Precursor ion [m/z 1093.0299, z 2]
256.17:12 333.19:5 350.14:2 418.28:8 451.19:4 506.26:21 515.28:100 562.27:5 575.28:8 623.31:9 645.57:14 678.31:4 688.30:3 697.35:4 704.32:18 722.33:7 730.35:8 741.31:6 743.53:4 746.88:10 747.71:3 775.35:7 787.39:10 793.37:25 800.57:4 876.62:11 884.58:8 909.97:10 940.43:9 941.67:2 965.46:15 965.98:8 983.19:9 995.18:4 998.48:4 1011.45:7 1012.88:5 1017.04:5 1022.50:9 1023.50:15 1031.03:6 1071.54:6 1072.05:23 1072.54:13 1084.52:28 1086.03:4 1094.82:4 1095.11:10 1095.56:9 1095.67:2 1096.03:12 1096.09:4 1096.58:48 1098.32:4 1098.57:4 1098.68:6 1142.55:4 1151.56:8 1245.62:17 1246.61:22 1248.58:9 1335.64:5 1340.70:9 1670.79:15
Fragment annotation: y5 = 515.28, y11 = 1245.62, y11^2 = 623.31, y17^2 = 965.46, b2 +(carb)-VL = 256.17, b4 +YS = 506.26, b6 +SE = 722.33, b7 +A = 793.37, b8 +F = 940.43, b14 = 1670.79, b5-H2O = 575.28, b6-H2O = 704.32, b7-H2O = 775.35, b18-NH3^2 = 1011.45, precursor-NH3^2 = 1084.52
Interpretation: (carb)-VLYSSEAFPTNFRDPEAAK (possible, 40%)
Neutral mass: 2184.045 Da

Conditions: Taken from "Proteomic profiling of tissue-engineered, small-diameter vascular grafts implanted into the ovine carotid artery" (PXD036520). Sample from Ovis aries. Digestion of the proteins employed trypsin. The data come from timsTOF Pro.